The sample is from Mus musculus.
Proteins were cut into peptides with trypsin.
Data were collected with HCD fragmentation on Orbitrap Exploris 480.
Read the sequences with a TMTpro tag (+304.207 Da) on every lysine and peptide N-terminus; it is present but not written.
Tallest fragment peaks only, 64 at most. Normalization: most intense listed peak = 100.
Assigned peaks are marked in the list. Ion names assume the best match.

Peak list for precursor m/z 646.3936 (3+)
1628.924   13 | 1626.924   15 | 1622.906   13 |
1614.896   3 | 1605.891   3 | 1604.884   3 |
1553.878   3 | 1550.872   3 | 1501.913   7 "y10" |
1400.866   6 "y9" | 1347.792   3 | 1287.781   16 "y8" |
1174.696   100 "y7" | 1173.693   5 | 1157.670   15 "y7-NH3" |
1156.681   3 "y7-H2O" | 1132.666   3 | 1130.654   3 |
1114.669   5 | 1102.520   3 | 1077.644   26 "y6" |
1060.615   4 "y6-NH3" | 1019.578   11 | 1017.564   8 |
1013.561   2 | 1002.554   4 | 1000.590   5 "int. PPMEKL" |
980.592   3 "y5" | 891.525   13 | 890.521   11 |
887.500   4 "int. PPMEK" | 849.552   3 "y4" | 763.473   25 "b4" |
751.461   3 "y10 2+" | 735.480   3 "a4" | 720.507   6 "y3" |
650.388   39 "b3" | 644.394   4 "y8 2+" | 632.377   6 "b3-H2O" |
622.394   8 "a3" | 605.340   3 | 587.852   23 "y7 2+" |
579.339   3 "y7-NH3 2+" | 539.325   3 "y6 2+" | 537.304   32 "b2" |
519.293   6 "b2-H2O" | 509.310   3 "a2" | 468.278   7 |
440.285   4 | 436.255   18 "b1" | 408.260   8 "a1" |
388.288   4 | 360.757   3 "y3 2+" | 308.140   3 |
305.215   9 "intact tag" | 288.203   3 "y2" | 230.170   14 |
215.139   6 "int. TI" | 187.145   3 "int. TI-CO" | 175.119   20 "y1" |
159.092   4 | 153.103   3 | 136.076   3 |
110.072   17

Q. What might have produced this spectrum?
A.
  MTILPPMEKLR, probability 99%

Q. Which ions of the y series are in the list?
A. y1, y2, y3, y4, y5, y6, y7, y8, y9 and y10.

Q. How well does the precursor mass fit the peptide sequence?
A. Expected m/z 646.3906; deviation +4.7 ppm.

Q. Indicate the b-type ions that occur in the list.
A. b1, b2, b3 and b4.